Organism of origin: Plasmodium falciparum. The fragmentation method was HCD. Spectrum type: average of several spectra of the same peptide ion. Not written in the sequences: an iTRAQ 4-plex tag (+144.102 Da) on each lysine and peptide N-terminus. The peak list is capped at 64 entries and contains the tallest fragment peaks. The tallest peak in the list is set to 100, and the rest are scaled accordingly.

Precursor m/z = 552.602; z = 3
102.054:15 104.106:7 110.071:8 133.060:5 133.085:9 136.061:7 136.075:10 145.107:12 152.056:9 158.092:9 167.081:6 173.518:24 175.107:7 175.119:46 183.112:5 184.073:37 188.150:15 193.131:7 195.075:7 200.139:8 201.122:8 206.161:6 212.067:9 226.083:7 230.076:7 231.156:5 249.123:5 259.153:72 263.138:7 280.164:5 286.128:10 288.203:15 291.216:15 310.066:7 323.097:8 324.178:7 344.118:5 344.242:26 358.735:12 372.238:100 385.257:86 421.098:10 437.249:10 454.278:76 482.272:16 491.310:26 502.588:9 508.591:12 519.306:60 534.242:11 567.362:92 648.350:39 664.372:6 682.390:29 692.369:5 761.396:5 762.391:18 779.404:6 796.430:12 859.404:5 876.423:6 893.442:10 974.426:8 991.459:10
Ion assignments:
y1 +R	175.12
y2 +L	288.20
y3 +P	385.26
y3^2+	193.13
b1 +N	259.15
b2 +I	372.24
b3 +F	519.31
b4 +E	648.35
b5 +N	762.39
b6 +N	876.42
b7 +D	991.46
y1-17	158.09
y4-98	454.28
y4-18	534.24
y5-98	567.36
y6-98	682.39
y7-98	796.43
b6-17	859.40
b7-17	974.43
a1	231.16
a2	344.24
a3	491.31
int. ND	230.08
int. NND	344.12
imm. E	102.05
tag ion	145.11
Ranked matches:
  NIFENNDLS[Phospho]PLR | confident, 99%
Residues the ladder does not order: L8-S9